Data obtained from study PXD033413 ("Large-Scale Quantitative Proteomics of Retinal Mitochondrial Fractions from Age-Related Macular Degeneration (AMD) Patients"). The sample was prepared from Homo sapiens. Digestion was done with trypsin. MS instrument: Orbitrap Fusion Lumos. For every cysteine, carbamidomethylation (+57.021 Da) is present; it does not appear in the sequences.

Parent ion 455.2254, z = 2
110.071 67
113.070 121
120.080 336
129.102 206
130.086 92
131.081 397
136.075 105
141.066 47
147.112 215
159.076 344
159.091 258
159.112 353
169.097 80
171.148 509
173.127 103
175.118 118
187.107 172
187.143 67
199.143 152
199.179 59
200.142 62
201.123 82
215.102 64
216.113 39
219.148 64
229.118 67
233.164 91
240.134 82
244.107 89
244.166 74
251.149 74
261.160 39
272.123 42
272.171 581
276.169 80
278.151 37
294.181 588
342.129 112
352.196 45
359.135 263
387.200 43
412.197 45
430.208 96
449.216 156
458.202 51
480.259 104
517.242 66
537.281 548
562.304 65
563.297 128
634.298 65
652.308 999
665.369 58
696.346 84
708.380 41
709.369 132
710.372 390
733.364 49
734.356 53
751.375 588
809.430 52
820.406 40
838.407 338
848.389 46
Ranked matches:
1) ASVDGWFK | near certain, 99%
Theoretical neutral mass: 908.4392 Da; Share of listed intensity explained: 61%; Backbone bonds with an ion: 7 of 7; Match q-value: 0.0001; Residues the ladder does not order: none
Ion assignments:
110.071 67 unknown
113.070 121 unknown
120.080 336 immonium F
129.102 206 y1-H2O
130.086 92 y1-NH3
131.081 397 a2
136.075 105 unknown
141.066 47 b2-H2O
147.112 215 y1
159.076 344 b2
159.091 258 immonium W
159.112 353 SV-CO internal
169.097 80 SV-H2O internal
171.148 509 unknown
173.127 103 unknown
175.118 118 unknown
187.107 172 SV internal
187.143 67 unknown
199.143 152 unknown
199.179 59 unknown
200.142 62 unknown
201.123 82 unknown
215.102 64 VD internal
216.113 39 GW-CO internal
219.148 64 unknown
229.118 67 unknown
233.164 91 unknown
240.134 82 b3-H2O
244.107 89 GW internal
244.166 74 unknown
251.149 74 unknown
261.160 39 unknown
272.123 42 VDG internal
272.171 581 unknown
276.169 80 y2-H2O
278.151 37 unknown
294.181 588 y2
342.129 112 unknown
352.196 45 unknown
359.135 263 DGW internal
387.200 43 unknown
412.197 45 unknown
430.208 96 unknown
449.216 156 unknown
458.202 51 VDGW internal
480.259 104 y3
517.242 66 unknown
537.281 548 y4
562.304 65 unknown
563.297 128 unknown
634.298 65 y5-H2O
652.308 999 y5
665.369 58 unknown
696.346 84 unknown
708.380 41 unknown
709.369 132 unknown
710.372 390 unknown
733.364 49 y6-H2O
734.356 53 unknown
751.375 588 y6
809.430 52 unknown
820.406 40 unknown
838.407 338 y7
848.389 46 unknown